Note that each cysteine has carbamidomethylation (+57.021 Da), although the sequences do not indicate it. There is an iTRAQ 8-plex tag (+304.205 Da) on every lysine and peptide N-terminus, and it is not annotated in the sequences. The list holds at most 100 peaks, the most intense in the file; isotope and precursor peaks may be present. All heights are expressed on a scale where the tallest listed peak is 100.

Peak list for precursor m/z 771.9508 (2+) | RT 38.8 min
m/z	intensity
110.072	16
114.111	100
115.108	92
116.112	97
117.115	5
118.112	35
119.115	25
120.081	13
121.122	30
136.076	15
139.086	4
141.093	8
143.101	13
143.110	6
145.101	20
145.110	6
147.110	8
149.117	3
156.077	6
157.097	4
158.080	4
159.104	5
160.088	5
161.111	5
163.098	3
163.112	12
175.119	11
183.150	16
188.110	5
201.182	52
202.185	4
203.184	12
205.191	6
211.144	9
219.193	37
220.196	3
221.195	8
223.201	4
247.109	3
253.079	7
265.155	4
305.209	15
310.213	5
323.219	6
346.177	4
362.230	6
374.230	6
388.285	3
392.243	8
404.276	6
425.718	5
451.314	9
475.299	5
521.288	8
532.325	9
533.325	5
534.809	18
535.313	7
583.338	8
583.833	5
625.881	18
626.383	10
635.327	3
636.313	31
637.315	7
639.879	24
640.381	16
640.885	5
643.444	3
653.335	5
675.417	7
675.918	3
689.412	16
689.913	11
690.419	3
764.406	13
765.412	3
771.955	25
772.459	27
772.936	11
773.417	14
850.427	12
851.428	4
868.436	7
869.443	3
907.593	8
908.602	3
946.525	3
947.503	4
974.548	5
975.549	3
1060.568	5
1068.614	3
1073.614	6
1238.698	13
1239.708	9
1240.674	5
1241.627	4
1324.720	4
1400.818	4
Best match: SEDKPIVF (high, 99%)
Modifications: only the fixed ones; Molecular formula: C57[13C]14H115N15[15N]2O20; Theoretical neutral mass: 1541.8915 Da; Precursor mass error: -2.9 ppm; Bonds covered: 7 of 7; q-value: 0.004; Protein match: Putative hemocytin (C7M84_019118, A0A3R7P7D5); Residues: 152-159; Precursor neutral mass: 1541.887 Da; Termini: one end was not made by the enzyme; Order not shown by the fragments: none
Assignments:
- y2 +VF, 265.16
- y5 +KPI, 907.59
- b1 +S, 392.24
- b2 +E, 521.29
- b3 +D, 636.31
- b4 +K, 1068.61
- b4++, 534.81
- b5++ +P, 583.34
- b6++ +I, 639.88
- b7++ +V, 689.41
- prec++, 771.96
- reporter ion, 114.11
- reporter ion, 115.11
- reporter ion, 116.11
- reporter ion, 117.12
- reporter ion, 118.11
- reporter ion, 119.12
- reporter ion, 121.12
- b4++ isotope, 535.31
- b3 isotope, 637.32
- b6++ isotope, 640.38
- b6++ 2nd isotope, 640.89
- b7++ isotope, 689.91
- b7++ 2nd isotope, 690.42
- prec++ isotope, 772.46
- y5 isotope, 908.60

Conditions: Sample species: Penaeus vannamei. Experimental condition: material: hepatopancreas; treatment: white spot syndrome virus infection; time: 12 h post infection. The digesting enzyme was trypsin. The instrument used was Q Exactive HF.